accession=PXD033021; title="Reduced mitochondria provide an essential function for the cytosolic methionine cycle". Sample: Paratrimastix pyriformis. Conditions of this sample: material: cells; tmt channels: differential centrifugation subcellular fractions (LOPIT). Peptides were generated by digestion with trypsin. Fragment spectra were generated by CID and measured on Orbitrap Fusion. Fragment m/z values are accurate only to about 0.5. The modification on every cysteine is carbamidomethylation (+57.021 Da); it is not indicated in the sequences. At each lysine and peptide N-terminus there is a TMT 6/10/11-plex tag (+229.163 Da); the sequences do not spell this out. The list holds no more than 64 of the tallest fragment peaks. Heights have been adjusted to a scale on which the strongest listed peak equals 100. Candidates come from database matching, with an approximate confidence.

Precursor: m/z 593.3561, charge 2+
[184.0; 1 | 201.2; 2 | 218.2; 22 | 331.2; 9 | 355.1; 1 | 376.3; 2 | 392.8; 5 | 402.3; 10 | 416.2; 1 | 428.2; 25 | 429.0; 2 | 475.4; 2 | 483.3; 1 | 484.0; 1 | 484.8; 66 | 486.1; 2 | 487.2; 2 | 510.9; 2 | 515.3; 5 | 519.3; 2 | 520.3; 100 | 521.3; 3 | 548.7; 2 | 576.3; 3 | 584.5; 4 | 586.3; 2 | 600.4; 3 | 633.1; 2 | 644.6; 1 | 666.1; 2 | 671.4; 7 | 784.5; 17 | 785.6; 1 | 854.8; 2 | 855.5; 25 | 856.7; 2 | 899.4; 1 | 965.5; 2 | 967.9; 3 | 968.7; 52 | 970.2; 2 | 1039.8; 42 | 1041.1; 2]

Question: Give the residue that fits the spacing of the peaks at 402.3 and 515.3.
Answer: Difference 113.0, in line with leucine or isoleucine (L/I) (residue mass 113.1).

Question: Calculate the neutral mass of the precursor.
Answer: 1184.698 Da, obtained as 2 × (m/z − 1.00728).

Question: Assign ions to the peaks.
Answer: 218.2 y2+; 331.2 y3+; 402.3 y4+; 515.3 y5+; 487.2 b3+; 600.4 b4+; 671.4 b5+; 784.5 b6+; 855.5 b7+; 968.7 b8+; 1039.8 b9+; 201.2 y2-NH3+; 584.5 precursor-H2O++; 785.6 b6+ isotope

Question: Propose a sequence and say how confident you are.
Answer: {"GEAIALAIAQ": 0.99}

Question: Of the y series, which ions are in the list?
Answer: y2, y3, y4 and y5.